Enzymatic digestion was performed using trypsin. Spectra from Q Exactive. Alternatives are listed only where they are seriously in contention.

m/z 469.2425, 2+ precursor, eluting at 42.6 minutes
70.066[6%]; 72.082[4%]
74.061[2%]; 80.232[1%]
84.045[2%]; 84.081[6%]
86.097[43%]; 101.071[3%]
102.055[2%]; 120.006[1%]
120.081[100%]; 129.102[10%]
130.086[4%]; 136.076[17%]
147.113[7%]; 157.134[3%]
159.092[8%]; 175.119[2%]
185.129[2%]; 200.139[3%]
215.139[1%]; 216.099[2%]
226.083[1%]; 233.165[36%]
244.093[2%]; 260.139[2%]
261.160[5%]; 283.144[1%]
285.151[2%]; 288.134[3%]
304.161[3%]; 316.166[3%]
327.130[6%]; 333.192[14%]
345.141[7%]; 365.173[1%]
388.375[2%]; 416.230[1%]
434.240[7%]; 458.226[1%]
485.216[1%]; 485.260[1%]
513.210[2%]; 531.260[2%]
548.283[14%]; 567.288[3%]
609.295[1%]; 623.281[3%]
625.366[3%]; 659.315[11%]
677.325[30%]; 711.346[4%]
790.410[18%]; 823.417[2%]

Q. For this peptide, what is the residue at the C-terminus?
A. Lysine, K.

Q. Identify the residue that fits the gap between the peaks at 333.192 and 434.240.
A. A gap of 101.048 fits threonine (T), residue mass 101.048.

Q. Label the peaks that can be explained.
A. 74.06 immonium T | 84.05 immonium E-H2O | 84.08 immonium K-NH3 | 86.10 immonium L/I | 102.06 immonium E | 120.08 immonium F | 129.10 y1-H2O | 130.09 y1-NH3 | 147.11 y1 | 159.09 immonium W | 216.10 internal NT | 226.08 internal EN-H2O | 233.17 a2 | 244.09 internal EN | 260.14 internal TW-CO | 261.16 b2 | 288.13 internal TW | 316.17 y2-NH3 | 327.13 internal ENT-H2O | 333.19 y2 | 345.14 internal ENT | 416.23 y3-H2O | 434.24 y3 | 458.23 internal LENT | 531.26 y4-NH3 | 548.28 y4 | 659.32 y5-H2O | 677.33 y5 | 790.41 y6

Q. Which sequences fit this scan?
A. FLENTWK (confidence 0.99)

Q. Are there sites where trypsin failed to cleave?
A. Zero.

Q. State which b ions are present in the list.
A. b2.

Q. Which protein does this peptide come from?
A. Oxaloacetate decarboxylase beta chain 1 (oadB, A0A0B7GYH1, Treponema phagedenis), residues 66 to 72.